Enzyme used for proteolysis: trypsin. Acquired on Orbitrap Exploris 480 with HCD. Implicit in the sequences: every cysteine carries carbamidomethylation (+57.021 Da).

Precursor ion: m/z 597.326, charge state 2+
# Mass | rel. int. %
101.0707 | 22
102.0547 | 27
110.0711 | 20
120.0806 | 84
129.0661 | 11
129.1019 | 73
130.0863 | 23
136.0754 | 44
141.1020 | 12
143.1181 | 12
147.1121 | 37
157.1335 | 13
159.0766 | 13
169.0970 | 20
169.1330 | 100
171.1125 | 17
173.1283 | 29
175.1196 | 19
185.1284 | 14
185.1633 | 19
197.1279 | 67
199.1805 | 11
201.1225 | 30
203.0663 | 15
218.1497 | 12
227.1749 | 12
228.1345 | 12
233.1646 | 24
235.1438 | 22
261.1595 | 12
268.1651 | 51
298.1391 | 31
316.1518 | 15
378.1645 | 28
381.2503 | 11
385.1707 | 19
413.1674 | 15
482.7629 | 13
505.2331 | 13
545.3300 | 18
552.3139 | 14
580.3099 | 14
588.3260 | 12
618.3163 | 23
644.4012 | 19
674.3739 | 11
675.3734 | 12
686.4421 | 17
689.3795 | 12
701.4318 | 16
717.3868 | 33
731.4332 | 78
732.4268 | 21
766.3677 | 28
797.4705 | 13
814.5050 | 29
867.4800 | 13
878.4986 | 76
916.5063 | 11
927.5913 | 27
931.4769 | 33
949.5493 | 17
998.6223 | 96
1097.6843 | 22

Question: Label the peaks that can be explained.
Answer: y1 (147.1121), y5 (545.3300), y6 (644.4012), y7 (731.4332), y8 (878.4986), b2 (203.0663), b3 (316.1518), y1-H2O (129.1019), y1-NH3 (130.0863), b3-H2O (298.1391), p-H2O(2+) (588.3260), imm(F) (120.0806)

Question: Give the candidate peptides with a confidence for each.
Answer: DSLFSVADIVK, very strong, 99%

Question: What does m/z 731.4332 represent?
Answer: That's y7 at m/z 731.4332, in other words the last 7 residues (SVADIVK), charge 1+.

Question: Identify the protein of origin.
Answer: Transcriptional regulator (DWW10_19015, A0A412XY18, Bacteroides intestinalis), residues 6 to 16 (not unique: other genes encoding it, 1).

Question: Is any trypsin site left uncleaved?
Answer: Zero.

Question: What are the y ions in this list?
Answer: y1, y5, y6, y7 and y8.